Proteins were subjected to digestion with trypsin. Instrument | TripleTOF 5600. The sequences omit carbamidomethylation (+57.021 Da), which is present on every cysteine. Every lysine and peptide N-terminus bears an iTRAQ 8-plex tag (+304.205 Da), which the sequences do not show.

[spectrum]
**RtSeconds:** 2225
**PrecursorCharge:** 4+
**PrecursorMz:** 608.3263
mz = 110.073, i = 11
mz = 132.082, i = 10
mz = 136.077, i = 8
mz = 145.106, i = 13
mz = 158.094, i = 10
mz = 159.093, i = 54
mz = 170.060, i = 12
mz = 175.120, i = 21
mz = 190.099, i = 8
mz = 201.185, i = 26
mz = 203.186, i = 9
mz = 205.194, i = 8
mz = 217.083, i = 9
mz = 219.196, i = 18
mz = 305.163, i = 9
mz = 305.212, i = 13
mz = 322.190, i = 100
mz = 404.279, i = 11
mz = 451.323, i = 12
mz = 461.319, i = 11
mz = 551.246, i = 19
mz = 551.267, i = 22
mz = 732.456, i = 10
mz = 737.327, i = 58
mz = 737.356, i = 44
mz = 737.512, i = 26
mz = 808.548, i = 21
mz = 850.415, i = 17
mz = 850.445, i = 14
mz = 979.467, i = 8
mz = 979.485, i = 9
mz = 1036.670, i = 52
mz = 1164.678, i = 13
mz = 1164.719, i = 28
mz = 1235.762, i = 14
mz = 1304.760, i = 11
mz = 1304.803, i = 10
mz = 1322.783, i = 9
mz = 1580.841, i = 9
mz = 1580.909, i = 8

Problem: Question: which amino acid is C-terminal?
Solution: Arginine [R].

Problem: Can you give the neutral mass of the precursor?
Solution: It is 2429.276 Da, since (m/z − 1.00728) × 4 gives that value.

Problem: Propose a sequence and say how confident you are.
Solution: KALDQASEEIWNDFR 99%

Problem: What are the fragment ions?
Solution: 322.190 y(2), 737.327 y(5), 159.093 immonium W, 1036.670 b(4), 1164.719 b(5), 737.512 b(1), 551.267 y(4), 808.548 b(2), 175.120 y(1), 850.415 y(6), 1235.762 b(6), 305.212 intact tag, 1304.760 b(7)-H2O, 461.319 b(3)^2, 158.094 y(1)-NH3, 305.163 y(2)-NH3, 1322.783 b(7), 217.083 int(SE), 979.467 y(7)

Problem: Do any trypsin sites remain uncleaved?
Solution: 1, namely after K1.

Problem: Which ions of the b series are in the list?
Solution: b1, b2, b3, b4, b5, b6 and b7.